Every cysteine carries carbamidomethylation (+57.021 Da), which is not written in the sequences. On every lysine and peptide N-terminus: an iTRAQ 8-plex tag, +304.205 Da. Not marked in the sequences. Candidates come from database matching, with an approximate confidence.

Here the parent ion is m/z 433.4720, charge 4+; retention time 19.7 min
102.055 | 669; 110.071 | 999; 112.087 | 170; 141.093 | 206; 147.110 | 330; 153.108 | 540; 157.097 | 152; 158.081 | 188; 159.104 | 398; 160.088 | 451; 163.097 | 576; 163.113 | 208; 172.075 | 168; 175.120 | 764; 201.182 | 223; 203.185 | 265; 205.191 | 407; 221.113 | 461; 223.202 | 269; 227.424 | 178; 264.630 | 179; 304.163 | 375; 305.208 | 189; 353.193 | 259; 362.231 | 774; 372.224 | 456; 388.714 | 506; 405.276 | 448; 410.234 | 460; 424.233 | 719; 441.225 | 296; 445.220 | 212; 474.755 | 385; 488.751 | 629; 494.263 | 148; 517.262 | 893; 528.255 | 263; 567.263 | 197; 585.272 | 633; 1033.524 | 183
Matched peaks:
- 175.120: y1 +R
- 304.163: y2 +E
- 441.225: y3 +H
- 221.113: y3(2+)
- 528.255: y4 +S
- 264.630: y4(2+)
- 585.272: y5 +G
- 353.193: b3(2+) +DRE
- 388.714: b4(2+) +A
- 424.233: b5(2+) +A
- 488.751: b6(2+) +E
- 1033.524: b7 +G
- 517.262: b7(2+)
- 567.263: y5-H2O
- 102.055: immonium E
- 110.071: immonium H
- 112.087: immonium R-NH3
Call: DREAAEGLGSHER
Confidence: 99%
Alternative assignments: n/a
Mods: only the fixed ones
Elemental formula: C63[13C]7H115N24[15N]O26
Error: -3.5 ppm
Bonds covered: 10 of 12
Source protein: Calpain-2 catalytic subunit (CAPN2, A0A452F4J5)
Protein's organism: Capra hircus
Order not shown by the fragments: D1-E3

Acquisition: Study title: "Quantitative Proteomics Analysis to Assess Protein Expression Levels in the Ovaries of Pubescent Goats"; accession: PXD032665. This one is from Capra hircus. Conditions of this sample: strain: Anhui white goat; material: ovary; itraq mix: prepubertal and pubertal ovaries. The peptides come from proteins digested with trypsin. Acquisition instrument: Q Exactive HF.